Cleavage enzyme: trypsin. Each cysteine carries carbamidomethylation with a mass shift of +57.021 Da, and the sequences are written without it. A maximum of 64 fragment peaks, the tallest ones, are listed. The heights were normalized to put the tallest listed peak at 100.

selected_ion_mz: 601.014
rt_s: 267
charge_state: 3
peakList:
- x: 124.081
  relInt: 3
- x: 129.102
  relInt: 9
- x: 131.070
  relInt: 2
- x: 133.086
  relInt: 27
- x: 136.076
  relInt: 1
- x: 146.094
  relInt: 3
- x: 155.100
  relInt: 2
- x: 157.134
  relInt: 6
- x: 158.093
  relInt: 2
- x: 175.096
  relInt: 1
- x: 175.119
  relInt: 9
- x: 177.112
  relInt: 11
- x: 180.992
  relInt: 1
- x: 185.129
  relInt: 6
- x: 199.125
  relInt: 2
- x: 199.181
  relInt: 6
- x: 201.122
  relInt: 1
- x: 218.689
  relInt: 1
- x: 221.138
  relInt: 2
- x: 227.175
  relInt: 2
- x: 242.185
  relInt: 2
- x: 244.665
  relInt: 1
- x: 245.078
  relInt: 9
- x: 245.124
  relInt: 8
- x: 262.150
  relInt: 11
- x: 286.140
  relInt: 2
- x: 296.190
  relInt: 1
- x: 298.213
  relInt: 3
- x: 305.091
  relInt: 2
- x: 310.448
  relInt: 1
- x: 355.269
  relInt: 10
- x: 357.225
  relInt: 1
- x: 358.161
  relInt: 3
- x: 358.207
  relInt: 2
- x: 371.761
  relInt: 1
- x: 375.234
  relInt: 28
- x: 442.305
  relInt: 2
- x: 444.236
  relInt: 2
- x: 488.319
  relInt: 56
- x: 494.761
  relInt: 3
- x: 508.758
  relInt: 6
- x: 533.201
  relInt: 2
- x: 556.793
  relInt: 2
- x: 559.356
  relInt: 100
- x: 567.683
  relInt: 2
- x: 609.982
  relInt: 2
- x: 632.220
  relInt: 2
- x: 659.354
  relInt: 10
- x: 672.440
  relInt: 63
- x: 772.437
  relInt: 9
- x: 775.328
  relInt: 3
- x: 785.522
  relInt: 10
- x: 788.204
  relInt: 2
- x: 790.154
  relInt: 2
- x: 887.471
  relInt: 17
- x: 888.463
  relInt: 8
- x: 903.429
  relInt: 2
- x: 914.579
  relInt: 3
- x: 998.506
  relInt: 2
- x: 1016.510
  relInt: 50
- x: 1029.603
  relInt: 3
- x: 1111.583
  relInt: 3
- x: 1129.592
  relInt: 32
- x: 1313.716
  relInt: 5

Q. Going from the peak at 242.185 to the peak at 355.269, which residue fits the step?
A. The step is 113.084; leucine or isoleucine (L/I) has residue mass 113.084 and matches it.

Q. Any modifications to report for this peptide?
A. No, none.

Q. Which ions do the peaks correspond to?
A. 175.119: y1 +R, 262.150: y2 +S, 375.234: y3 +I, 488.319: y4 +L, 244.665: y4++, 559.356: y5 +A, 672.440: y6 +L, 785.522: y7 +L, 1029.603: y9 +DE, 242.185: b2 +KL, 355.269: b3 +I, 442.305: b4 +S, 659.354: b6 +CG, 772.437: b7 +I, 887.471: b8 +D, 444.236: b8++, 1016.510: b9 +E, 508.758: b9++, 1129.592: b10 +L, 1313.716: b12 +LA, 158.093: y1-NH3, 245.124: y2-NH3, 357.225: y3-H2O, 358.207: y3-NH3, 998.506: b9-H2O, 1111.583: b10-H2O, 556.793: b10-NH3++, 157.134: internal-LA-CO, 185.129: internal-LA, 199.181: internal-LI-CO, 201.122: internal-IS, 227.175: internal-LI, 245.078: internal-DE, 286.140: internal-GID, 298.213: internal-LLA, 305.091: internal-SCG, 358.161: internal-IDE

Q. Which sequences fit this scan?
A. KLISCGIDELLALISR (firm)

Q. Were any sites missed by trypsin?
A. The sequence shows 1: after K1.